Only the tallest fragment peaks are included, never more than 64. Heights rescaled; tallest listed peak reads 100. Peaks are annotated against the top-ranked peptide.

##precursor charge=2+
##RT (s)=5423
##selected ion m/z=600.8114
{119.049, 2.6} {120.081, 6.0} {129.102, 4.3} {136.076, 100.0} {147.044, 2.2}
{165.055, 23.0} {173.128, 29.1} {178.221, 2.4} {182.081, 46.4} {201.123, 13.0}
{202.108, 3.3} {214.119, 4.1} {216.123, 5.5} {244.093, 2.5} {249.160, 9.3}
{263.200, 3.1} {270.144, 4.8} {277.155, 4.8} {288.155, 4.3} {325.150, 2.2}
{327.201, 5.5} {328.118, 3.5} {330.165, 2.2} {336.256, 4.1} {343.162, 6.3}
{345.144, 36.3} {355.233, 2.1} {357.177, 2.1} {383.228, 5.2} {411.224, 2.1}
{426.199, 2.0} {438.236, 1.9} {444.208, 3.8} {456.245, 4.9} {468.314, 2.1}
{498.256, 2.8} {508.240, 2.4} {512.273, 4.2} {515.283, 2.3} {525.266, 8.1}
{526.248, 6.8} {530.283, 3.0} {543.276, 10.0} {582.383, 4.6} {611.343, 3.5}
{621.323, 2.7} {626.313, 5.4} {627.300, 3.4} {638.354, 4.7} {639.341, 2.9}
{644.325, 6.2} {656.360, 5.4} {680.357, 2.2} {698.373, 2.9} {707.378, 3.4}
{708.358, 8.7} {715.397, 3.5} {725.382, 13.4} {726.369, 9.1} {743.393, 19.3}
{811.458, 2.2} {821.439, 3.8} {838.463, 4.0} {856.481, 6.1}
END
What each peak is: y1 (182.081), y2 (345.144), b2 (201.123), b3 (288.155), b5 (530.283), b6 (644.325), b7 (743.393), b8 (856.481), b3-18 (270.144), b4-18 (383.228), b5-18 (512.273), b6-18 (626.313), b6-17 (627.300), b7-18 (725.382), b7-17 (726.369), b8-18 (838.463), a2 (173.128), a7 (715.397), NV internal (214.119), EN internal (244.093), LY-28 internal (249.160), LY internal (277.155), ENV-18 internal (325.150), NVL internal (327.201), SLE internal (330.165), ENV internal (343.162), LEN internal (357.177), SLEN internal (444.208), LENV internal (456.245), immonium Y (136.076)
Peptide candidates: {"SLSLENVLYY": "high, 99%"}
Modified residues: none; Molecular formula: C56H85N11O18; Error: +0.7 ppm; Matched intensity: 71%; Cleavages seen: 7 of 9; Protein: Sortilin-related receptor (SORL1, Q92673); Position in protein: 383-392; Species: Homo sapiens; Neutral mass: 1199.608 Da; Residues whose order the peaks leave open: S1-L2, L4-E5

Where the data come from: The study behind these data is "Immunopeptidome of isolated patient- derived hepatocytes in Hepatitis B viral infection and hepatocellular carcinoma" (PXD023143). Sampled organism(s): Homo sapiens. Experimental condition: extract: HLA-I bound peptides (immunoprecipitation). Data were acquired on peptides that had not been treated with a protease. Measured on Orbitrap Fusion Lumos (HCD).